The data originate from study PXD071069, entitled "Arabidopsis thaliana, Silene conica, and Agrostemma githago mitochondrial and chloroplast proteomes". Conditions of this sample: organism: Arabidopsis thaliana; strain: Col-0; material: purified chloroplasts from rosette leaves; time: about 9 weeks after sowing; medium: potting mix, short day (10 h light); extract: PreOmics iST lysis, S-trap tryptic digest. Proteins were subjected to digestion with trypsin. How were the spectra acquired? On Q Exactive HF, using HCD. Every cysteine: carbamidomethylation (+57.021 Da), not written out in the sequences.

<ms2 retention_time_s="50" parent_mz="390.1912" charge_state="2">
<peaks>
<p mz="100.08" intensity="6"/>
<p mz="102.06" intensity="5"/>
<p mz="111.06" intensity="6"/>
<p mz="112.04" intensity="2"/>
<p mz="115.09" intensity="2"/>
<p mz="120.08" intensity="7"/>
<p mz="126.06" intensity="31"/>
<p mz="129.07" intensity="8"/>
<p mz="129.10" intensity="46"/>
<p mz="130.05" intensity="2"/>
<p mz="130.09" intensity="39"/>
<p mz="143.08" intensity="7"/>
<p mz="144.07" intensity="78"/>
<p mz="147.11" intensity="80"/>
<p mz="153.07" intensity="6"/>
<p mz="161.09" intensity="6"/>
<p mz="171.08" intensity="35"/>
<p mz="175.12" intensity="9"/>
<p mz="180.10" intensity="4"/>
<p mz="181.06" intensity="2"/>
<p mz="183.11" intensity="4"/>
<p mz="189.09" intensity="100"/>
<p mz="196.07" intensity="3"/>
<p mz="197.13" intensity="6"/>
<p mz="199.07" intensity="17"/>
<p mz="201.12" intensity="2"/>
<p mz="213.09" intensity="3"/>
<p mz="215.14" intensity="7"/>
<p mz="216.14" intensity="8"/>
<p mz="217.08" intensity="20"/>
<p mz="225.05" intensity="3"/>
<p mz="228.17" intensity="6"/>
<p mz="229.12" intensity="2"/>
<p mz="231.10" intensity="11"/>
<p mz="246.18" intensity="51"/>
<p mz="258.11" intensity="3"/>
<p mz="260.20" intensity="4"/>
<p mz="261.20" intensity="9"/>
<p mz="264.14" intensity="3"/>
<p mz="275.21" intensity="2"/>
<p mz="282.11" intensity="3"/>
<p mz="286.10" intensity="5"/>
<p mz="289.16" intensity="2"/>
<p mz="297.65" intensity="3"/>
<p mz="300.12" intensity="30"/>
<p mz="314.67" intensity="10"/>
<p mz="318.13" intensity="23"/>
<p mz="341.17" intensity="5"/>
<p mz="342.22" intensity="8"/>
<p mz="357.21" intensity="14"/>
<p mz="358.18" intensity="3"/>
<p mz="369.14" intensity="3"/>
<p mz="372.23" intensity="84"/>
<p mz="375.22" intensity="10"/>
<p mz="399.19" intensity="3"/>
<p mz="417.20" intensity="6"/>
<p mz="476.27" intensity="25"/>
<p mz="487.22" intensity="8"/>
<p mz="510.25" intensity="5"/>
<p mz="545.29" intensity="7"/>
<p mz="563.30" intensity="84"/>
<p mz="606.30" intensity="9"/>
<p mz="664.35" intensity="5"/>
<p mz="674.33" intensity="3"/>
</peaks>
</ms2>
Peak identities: 189.09 [a2], 563.30 [y5], 147.11 [y1], 246.18 [y2], 129.10 [y1-H2O], 130.09 [y1-NH3], 300.12 [internal-STE-H2O], 476.27 [y4], 318.13 [internal-STE], 217.08 [b2], 199.07 [b2-H2O], 357.21 [y3-H2O], 231.10 [internal-TE], 375.22 [y3], 545.29 [y5-H2O], 228.17 [y2-H2O], 417.20 [internal-STEV], 286.10 [b3-H2O], 664.35 [y6], 102.06 [E immonium], 213.09 [internal-TE-H2O], 201.12 [internal-EV-CO], 229.12 [internal-EV]
Putative IDs:
  DTSTEVK (prob. 0.99)
Elemental formula: C31H54N8O15
Calculated monoisotopic mass: 778.3709 Da
Precursor error: -3.9 ppm
Share of listed intensity explained: 59%
Backbone bonds with an ion: 6 of 6
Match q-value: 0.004
Neutral mass: 778.368 Da
Stretches of unproven order: none